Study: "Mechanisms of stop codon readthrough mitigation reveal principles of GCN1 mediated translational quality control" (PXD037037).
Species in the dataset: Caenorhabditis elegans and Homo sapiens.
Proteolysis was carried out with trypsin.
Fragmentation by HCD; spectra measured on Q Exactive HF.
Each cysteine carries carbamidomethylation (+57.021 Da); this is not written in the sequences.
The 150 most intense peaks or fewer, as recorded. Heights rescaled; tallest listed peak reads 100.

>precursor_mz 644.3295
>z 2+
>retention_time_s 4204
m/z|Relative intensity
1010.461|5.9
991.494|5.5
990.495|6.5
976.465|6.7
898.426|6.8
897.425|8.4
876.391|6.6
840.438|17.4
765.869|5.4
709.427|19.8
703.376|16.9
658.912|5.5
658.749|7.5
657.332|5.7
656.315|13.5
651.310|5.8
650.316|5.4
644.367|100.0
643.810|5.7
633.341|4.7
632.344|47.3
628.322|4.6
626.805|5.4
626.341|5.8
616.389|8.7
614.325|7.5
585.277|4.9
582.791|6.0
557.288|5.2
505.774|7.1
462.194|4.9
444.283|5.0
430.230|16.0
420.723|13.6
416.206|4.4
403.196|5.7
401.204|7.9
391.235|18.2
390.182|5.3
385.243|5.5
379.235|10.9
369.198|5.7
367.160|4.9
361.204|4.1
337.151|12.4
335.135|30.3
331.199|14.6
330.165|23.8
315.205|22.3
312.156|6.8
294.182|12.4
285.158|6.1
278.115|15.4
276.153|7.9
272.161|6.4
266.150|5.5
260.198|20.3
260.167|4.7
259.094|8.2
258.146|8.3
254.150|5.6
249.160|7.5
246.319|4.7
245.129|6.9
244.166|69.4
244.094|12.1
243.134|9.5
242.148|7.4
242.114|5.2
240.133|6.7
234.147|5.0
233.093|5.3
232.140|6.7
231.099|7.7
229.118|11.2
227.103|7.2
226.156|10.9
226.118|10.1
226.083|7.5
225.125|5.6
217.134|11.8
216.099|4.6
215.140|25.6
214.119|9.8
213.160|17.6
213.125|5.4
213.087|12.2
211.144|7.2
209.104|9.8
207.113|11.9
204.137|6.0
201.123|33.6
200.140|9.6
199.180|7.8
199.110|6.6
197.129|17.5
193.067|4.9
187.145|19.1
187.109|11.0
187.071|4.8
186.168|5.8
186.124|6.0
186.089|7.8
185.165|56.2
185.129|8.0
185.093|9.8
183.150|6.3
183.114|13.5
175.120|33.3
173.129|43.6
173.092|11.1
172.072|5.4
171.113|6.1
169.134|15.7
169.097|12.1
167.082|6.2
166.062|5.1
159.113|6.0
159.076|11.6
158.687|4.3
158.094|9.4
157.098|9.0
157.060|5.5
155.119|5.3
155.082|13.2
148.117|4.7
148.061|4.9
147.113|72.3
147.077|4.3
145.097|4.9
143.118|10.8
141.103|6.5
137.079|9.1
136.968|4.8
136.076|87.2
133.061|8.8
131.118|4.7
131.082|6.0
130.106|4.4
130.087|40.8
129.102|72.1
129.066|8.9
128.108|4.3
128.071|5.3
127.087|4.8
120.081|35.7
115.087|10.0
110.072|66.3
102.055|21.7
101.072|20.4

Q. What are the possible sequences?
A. YNGIHAPGSPFK (high, 99%)

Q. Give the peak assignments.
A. 147.113 y1 +K, 294.182 y2 +F, 391.235 y3 +P, 632.344 y6 +PGS, 703.376 y7 +A, 840.438 y8 +H, 420.723 y8^2, 505.774 y10^2 +GI, 278.115 b2 +YN, 335.135 b3 +G, 585.277 b5 +IH, 656.315 b6 +A, 897.425 b9 +PGS, 129.102 y1-18, 130.087 y1-17, 614.325 y6-18, 976.465 b10-18, 628.322 a6, 226.118 internal APG, 242.114 internal PGS, 285.158 internal NGI, 110.072 imm. H, 120.081 imm. F, 136.076 imm. Y, 130.106 y1-18 isotope, 137.079 imm. Y isotope, 148.117 y1 isotope, 633.341 y6 isotope, 898.426 b9 isotope